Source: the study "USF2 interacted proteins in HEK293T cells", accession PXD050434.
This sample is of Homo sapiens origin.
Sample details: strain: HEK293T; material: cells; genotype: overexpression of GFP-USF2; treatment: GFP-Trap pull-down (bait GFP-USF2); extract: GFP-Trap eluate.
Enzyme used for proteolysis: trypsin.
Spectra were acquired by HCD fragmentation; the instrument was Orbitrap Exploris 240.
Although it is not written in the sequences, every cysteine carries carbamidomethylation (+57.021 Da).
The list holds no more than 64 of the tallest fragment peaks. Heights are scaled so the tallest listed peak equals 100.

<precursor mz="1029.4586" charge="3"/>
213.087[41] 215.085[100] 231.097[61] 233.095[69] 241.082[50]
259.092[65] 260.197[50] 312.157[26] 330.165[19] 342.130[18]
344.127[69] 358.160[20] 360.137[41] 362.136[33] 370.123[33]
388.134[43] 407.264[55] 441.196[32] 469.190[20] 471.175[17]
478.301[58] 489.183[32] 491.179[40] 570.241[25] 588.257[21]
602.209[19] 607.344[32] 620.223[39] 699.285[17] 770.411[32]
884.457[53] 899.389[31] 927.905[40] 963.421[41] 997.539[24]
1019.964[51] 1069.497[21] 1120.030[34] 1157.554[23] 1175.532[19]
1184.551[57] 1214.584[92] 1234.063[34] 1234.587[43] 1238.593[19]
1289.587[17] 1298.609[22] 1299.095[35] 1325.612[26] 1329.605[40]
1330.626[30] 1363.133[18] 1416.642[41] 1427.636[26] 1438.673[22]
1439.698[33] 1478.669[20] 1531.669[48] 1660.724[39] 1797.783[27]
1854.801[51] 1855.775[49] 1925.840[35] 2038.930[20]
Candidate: MTEEEVETVLAGHEDSN[Deamidated]GCINYEAFLK
ID confidence: 99%
Modified residues: deamidation on N17
Formula: C131H200N32O50S2
Precursor error: +0.2 ppm
Share of listed intensity explained: 85%
Backbone bonds with an ion: 24 of 26
Measured neutral mass: 3085.354 Da
Assignments: 213.09 (int(TE-H2O)), 215.09 (b2-H2O), 231.10 (int(TE)), 233.10 (b2), 241.08 (int(EE-H2O)), 259.09 (int(EE)), 260.20 (y2), 312.16 (int(VET-H2O)), 330.17 (int(VET)), 342.13 (int(TEE-H2O)), 344.13 (b3-H2O), 358.16 (int(EEV)), 360.14 (int(TEE)), 362.14 (b3), 370.12 (int(EEE-H2O)), 388.13 (int(EEE)), 407.26 (y3), 478.30 (y4), 489.18 (int(TEEE)), 491.18 (b4), 602.21 (b5-H2O), 607.34 (y5), 620.22 (b5), 770.41 (y6), 884.46 (y7), 899.39 (y15++), 927.91 (y16++), 963.42 (y17++), 997.54 (y8), 1019.96 (y18++), 1069.50 (y19++), 1120.03 (y20++), 1157.55 (y9), 1175.53 (y21-H2O++), 1184.55 (y21++), 1214.58 (y10), 1234.06 (y22++), 1289.59 (b12), 1298.61 (y23++), 1329.61 (y11), 1363.13 (y24++), 1416.64 (y12), 1427.64 (y25++), 1531.67 (y13), 1660.72 (y14), 1797.78 (y15), 1854.80 (y16), 1855.78 (b17-NH3), 1925.84 (y17), 2038.93 (y18)